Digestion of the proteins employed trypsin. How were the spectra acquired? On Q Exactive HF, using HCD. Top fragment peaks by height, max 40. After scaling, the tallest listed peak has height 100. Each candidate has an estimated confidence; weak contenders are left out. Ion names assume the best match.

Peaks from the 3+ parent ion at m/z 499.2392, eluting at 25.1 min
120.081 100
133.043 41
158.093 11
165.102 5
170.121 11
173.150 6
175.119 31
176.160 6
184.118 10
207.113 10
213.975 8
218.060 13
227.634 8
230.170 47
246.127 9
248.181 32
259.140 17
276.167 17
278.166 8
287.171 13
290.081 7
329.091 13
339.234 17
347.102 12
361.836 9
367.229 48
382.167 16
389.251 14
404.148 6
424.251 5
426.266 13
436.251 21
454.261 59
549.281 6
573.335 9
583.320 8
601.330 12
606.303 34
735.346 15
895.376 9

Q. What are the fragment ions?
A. 120.08: imm(F); 133.04: imm(C(cam)); 158.09: y(1)-NH3; 175.12: y(1); 184.12: b(1)++; 218.06: GC[Carbamidomethyl] internal; 227.63: b(2)++; 230.17: intact tag; 259.14: y(2)-NH3; 276.17: y(2); 290.08: C[Carbamidomethyl]E internal; 329.09: C[Carbamidomethyl]EG-H2O internal; 339.23: a(1); 347.10: C[Carbamidomethyl]EG internal; 367.23: b(1); 389.25: y(3); 426.27: a(2); 436.25: b(2)-H2O; 454.26: b(2); 549.28: y(4); 573.34: a(3); 583.32: b(3)-H2O; 601.33: b(3); 606.30: y(5); 735.35: y(6); 895.38: y(7)

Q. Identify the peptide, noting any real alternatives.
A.
#1 [TMT6plex]-HSFC[Carbamidomethyl]EGC[Carbamidomethyl]ITR, 0.99